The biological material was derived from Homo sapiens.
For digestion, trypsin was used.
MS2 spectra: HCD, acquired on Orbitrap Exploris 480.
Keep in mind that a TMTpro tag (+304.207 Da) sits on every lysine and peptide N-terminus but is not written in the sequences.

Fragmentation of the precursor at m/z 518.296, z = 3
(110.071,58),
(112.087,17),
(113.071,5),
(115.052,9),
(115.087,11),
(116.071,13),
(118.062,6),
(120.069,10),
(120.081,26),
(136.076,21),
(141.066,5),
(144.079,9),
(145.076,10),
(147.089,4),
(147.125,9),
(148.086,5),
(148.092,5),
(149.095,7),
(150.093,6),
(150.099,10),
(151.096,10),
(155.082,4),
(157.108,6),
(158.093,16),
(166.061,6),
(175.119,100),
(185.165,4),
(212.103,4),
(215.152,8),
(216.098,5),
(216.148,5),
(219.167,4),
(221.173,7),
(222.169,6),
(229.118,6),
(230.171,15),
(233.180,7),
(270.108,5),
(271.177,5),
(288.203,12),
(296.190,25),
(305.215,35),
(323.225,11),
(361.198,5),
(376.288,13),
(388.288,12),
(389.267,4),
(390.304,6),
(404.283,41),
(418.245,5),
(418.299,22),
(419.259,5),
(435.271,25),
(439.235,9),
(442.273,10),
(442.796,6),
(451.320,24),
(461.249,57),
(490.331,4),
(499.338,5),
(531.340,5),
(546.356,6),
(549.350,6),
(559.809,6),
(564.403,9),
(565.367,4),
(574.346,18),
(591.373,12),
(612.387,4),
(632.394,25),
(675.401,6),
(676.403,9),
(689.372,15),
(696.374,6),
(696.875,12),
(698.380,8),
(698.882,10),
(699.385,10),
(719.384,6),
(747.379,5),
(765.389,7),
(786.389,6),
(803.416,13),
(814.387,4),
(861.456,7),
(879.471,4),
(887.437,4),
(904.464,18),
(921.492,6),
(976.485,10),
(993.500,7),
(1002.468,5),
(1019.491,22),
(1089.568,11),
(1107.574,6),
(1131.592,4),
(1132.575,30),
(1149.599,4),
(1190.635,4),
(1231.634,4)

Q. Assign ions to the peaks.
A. y1 175.12, y2 288.20, y3 435.27, y4 591.37, y4++ 296.19, y7 921.49, y7++ 461.25, y9 1149.60, b1 404.28, b3 632.39, b7++ 559.81, y1-H2O 157.11, y1-NH3 158.09, y2-NH3 271.18, y3-NH3 418.25, y4-NH3 574.35, y5-NH3 689.37, y6-NH3 803.42, y7-NH3 904.46, y8-NH3 1019.49, y9-H2O 1131.59, y9-NH3 1132.58, a1 376.29, internal TN 216.10, internal LD 229.12, imm(R-NH3) 112.09, imm(F) 120.08, tag ion 305.22

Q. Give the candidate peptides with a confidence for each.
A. VLDTNDRFLR (prob. 99%)

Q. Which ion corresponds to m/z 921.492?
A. m/z 921.492 is due to y7, that is, the last 7 residues (TNDRFLR), charge 1+.

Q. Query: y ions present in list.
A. y1, y2, y3, y4, y7 and y9.

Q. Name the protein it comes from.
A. C-1-tetrahydrofolate synthase, cytoplasmic (MTHFD1, P11586), residues 533 to 542; the same sequence is also encoded elsewhere (other genes: 1).

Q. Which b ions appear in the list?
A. b1, b3 and b7.